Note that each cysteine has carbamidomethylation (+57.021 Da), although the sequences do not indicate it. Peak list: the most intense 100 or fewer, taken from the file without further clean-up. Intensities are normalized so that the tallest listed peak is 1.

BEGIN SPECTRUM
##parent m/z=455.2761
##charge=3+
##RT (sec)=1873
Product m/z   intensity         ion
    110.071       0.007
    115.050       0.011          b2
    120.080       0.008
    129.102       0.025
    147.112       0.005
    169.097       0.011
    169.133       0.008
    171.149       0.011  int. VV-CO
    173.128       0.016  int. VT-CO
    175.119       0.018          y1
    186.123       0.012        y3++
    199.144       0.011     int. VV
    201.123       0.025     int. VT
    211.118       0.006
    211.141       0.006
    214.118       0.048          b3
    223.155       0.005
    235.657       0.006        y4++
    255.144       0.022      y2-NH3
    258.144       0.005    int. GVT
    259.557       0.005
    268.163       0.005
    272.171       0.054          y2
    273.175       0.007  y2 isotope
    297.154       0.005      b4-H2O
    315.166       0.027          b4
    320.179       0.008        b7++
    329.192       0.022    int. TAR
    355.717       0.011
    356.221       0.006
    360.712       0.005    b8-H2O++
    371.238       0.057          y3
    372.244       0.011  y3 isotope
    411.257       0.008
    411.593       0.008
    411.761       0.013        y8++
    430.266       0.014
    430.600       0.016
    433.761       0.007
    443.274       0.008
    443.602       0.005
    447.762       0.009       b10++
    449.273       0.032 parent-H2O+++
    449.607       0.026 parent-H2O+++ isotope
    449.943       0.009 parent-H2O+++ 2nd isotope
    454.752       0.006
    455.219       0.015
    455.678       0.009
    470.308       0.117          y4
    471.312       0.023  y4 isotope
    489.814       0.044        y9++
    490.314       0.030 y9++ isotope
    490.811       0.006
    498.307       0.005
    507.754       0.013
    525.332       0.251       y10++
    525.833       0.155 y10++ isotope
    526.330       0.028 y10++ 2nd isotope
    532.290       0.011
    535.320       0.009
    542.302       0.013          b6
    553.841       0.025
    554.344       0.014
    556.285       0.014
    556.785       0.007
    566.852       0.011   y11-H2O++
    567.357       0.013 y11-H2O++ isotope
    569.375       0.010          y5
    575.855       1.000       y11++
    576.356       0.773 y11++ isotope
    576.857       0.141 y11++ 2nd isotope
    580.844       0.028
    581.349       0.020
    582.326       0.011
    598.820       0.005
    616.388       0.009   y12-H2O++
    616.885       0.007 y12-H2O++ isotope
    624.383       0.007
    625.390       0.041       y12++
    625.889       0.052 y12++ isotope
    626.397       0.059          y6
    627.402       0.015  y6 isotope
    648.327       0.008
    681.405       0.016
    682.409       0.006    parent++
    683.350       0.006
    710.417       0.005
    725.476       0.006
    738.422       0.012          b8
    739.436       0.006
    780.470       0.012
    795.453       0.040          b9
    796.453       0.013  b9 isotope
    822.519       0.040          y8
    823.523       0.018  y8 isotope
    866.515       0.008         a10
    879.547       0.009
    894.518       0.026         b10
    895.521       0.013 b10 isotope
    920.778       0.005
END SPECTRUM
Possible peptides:
  GGVTARPVGVVVPR | 0.99
PTMs: none
Chemical formula: C60H106N20O16
Calculated mass: 1362.8096 Da
Backbone bonds with an ion: 12 of 13
Observed mass: 1362.806 Da
Order not fixed by the main ion series: none

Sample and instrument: Sample details: run type: standard. Fragmentation | HCD. No biological sample was used; the peptides were synthesised.